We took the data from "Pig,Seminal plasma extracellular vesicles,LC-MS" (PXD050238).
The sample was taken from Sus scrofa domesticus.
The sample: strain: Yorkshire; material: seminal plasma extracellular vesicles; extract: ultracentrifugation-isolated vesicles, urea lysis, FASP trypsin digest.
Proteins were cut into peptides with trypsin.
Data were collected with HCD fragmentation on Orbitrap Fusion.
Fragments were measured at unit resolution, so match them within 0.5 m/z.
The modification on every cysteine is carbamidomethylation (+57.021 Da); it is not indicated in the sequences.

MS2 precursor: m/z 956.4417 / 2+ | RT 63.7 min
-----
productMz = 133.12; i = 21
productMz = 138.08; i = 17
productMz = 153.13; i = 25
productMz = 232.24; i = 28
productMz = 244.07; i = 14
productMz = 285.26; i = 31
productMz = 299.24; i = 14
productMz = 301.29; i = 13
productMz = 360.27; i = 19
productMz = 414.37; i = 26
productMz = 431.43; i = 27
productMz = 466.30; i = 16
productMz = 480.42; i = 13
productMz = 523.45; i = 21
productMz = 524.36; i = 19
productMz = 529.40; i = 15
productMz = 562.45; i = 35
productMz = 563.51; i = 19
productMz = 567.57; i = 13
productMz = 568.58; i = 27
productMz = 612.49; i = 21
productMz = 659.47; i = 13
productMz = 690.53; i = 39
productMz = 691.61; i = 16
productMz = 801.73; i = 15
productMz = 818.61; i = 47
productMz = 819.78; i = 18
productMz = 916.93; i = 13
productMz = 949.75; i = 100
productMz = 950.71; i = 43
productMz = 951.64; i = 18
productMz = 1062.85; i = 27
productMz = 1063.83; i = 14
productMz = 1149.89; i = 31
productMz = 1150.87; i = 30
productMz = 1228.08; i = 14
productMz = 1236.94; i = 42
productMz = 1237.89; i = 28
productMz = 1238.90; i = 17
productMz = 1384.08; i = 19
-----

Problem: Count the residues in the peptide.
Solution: 17 residues.

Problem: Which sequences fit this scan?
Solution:
#1 LGNEDFSSIMQQMAQGR (almost certain)

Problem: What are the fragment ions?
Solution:
- y8, 949.75
- y7, 818.61
- y8 isotope, 950.71
- y11, 1236.94
- y6, 690.53
- y5, 562.45
- b3, 285.26
- y10, 1149.89
- y2, 232.24
- y11 isotope, 1237.89
- y9, 1062.85
- y4, 431.43
- b4, 414.37
- b2-H2O, 153.13
- y3, 360.27
- y12, 1384.08
- y7 isotope, 819.78
- y6 isotope, 691.61
- b5, 529.40
- y9 isotope, 1063.83
- b6-NH3, 659.47

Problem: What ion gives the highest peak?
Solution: That peak, m/z 949.75, is y8: the last 8 residues (MQQMAQGR), charge 1+.